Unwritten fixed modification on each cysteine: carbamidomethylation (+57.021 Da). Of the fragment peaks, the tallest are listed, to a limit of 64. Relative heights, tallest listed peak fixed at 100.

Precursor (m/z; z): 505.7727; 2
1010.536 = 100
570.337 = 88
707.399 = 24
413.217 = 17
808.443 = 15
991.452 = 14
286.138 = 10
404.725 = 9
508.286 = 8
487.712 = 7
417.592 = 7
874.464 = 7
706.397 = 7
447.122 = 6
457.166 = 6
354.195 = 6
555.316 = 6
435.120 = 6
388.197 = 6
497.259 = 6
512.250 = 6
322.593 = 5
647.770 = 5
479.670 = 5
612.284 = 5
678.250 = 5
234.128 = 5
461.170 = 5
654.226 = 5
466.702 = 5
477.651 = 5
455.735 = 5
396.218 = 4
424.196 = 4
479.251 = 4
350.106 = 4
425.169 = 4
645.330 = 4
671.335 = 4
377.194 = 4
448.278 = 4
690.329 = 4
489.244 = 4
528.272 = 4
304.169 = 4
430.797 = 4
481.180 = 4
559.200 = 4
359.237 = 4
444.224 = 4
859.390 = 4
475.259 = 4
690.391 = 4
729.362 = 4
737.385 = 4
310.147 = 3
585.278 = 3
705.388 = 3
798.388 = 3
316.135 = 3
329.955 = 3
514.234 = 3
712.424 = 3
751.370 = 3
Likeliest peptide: TTTHPNALR, 0.98
PTMs: none | Share of listed intensity explained: 50% | Bonds covered: 4 of 8 | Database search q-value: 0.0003 | Protein: Tryptophan halogenase superfamily protein (CCNA_01023, A0A0H3C756) | Location: 2-10 | Taxon: Caulobacter vibrioides | Observed mass: 1009.531 Da
Peak annotations:
  286.138 b(3)-H2O
  354.195 y(6)++
  359.237 y(3)
  396.218 y(7)-NH3++
  404.725 y(7)++
  497.259 prec-NH3++
  570.337 y(5)
  707.399 y(6)
  808.443 y(7)
  1010.536 prec

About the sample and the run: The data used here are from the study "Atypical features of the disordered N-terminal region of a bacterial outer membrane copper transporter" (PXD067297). The sample derives from Caulobacter vibrioides NA1000. Sample conditions: strain: NA1000; medium: PYE. Protease used: trypsin. The instrument in this experiment was timsTOF Pro.